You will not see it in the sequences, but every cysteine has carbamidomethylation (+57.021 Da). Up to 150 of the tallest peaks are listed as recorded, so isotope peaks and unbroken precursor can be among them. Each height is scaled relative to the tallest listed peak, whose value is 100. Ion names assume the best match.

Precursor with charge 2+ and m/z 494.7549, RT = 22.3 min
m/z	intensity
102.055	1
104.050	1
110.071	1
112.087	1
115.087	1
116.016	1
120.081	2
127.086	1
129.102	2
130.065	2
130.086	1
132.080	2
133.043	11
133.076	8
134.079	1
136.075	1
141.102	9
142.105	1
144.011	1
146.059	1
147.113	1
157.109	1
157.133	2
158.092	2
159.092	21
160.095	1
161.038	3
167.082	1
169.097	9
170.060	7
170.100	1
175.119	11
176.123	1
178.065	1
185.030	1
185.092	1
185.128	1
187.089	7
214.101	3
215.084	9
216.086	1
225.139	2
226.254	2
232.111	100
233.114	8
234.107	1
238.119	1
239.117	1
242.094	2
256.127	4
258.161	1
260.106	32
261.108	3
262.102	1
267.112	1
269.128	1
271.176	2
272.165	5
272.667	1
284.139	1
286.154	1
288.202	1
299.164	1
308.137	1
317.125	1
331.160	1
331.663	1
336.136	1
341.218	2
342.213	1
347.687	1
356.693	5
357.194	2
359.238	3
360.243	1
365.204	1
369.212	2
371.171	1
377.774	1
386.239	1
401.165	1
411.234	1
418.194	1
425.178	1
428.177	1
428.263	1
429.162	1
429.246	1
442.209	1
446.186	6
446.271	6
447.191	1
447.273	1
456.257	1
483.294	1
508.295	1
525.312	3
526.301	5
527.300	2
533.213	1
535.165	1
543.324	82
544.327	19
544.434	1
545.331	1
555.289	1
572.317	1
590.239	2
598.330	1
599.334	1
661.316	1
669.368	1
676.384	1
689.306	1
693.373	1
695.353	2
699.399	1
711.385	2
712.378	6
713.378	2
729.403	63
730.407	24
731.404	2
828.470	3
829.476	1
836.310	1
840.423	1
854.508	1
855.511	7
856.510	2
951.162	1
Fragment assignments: 112.087 [imm. R-NH3], 133.043 [a1], 157.109 [y1-H2O], 157.133 [internal AL-CO], 158.092 [y1-NH3], 159.092 [imm. W], 160.095 [imm. W isotope], 167.082 [internal PS-H2O], 175.119 [y1], 176.123 [y1 isotope], 185.092 [internal PS], 185.128 [internal AL], 232.111 [a2], 233.114 [a2 isotope], 238.119 [internal PSA-H2O], 242.094 [b2-H2O], 256.127 [internal PSA], 258.161 [internal VW-CO], 260.106 [b2], 261.108 [b2 isotope], 271.176 [y2-NH3], 272.165 [y5++], 272.667 [y5++ isotope], 284.139 [internal WP], 286.154 [internal VW], 288.202 [y2], 342.213 [y3-NH3], 356.693 [y6-NH3++], 357.194 [y6-NH3++ isotope], 359.238 [y3], 360.243 [y3 isotope], 365.204 [y6++], 369.212 [internal PSAL], 371.171 [internal WPS], 418.194 [a3], 428.177 [b3-H2O], 428.263 [y4-H2O], 429.246 [y4-NH3], 442.209 [internal WPSA], 446.186 [b3], 446.271 [y4], 447.191 [b3 isotope], 447.273 [y4 isotope], 525.312 [y5-H2O], 526.301 [y5-NH3], 527.300 [y5-NH3 isotope], 543.324 [y5], 544.327 [y5 isotope], 545.331 [y5 2nd isotope], 711.385 [y6-H2O], 712.378 [y6-NH3], 713.378 [y6-NH3 isotope], 729.403 [y6], 730.407 [y6 isotope], 731.404 [y6 2nd isotope], 828.470 [y7], 829.476 [y7 isotope]
Proposed sequence: CVWPSALR
Confidence in the match: almost certain
PTMs: only the fixed ones; Formula: C44H69N13O11S; Mass error: -0.8 ppm; Matched intensity: 79%; Bond coverage: 7 of 7; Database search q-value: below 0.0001; Precursor neutral mass: 987.495 Da

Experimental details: The digest was prepared with trypsin. Instrument = Orbitrap Exploris 480.